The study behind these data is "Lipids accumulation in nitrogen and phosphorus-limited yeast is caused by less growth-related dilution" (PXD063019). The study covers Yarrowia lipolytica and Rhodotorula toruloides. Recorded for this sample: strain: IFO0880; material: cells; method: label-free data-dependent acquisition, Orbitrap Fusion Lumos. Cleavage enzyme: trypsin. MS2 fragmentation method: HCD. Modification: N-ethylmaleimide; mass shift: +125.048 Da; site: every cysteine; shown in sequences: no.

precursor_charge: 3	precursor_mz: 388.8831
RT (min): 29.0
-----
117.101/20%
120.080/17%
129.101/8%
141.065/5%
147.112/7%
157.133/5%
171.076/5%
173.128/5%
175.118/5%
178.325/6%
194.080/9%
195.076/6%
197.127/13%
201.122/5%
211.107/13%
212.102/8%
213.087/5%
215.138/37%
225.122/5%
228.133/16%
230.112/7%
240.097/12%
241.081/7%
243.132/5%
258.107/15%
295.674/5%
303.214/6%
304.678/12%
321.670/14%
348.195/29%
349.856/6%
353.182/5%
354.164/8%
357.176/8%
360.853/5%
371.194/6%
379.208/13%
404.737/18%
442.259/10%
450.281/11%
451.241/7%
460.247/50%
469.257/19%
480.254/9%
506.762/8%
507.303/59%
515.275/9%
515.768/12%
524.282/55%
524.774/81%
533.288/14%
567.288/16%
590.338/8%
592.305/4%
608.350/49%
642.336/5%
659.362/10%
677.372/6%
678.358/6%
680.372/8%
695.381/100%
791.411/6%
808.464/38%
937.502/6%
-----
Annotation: y1 147.112; y2 303.214; y3 450.281; y4 507.303; y5 608.350; y5++ 304.678; y6 695.381; y6++ 348.195; y7 808.464; y7++ 404.737; y8 937.502; y8++ 469.257; y9++ 533.288; b2 228.133; b3 357.176; y1-H2O 129.101; y5-H2O 590.338; y5-H2O++ 295.674; y6-H2O 677.372; y6-NH3 678.358; y8-H2O++ 460.247; y9-H2O++ 524.282; y9-NH3++ 524.774; b2-NH3 211.107; internal LS-CO 173.128; internal LS 201.122; internal EL-CO 215.138; internal EL-H2O 225.122; internal QE-CO 230.112; internal QE-H2O 240.097; internal EL 243.132; internal QE 258.107; internal QEL-H2O 353.182; internal QEL 371.194; immonium F 120.080
Putative peptide: VQELSTGFRK (0.99)
Monoisotopic mass: 1163.6299 Da; Precursor error: -2.1 ppm; Bond coverage: 9 of 9; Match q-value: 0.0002; Observed mass: 1163.627 Da; Stretches of unproven order: none